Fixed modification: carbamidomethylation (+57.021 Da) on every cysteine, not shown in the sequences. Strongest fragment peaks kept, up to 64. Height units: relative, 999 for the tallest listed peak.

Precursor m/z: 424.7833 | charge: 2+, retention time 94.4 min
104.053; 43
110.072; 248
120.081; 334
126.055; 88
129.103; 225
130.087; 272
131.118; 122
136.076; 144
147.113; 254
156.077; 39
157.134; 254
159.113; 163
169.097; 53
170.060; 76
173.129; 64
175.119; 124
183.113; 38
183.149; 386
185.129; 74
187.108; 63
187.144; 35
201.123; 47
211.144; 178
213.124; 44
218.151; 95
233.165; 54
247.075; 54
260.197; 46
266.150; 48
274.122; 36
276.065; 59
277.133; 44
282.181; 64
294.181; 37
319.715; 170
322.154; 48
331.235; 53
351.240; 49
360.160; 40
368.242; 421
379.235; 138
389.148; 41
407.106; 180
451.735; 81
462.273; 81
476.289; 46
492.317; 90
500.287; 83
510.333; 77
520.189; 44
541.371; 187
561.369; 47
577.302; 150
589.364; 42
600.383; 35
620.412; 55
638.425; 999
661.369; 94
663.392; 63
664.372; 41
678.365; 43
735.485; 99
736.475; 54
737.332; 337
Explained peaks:
129.103  y1-18
130.087  y1-17
147.113  y1
183.149  a2
211.144  b2
260.197  y2
266.150  internal PPA
282.181  internal PAI
319.715  y6^2+
368.242  y7^2+
379.235  internal PPAI
476.289  b5
492.317  internal PPAIL
541.371  y5
638.425  y6
Possible sequences:
1) LPPPAILK, probability 0.95
Modified residues: none | Mass error: -1.3 ppm | Intensity explained: 45% | Residues the ladder does not order: P4-A5

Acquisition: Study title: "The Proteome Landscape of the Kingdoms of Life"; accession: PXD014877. Sample conditions: organism: Gallus gallus; fraction: high-pH fraction 7. The peptides result from digestion with trypsin. Precursors were fragmented using HCD; instrument: Q Exactive.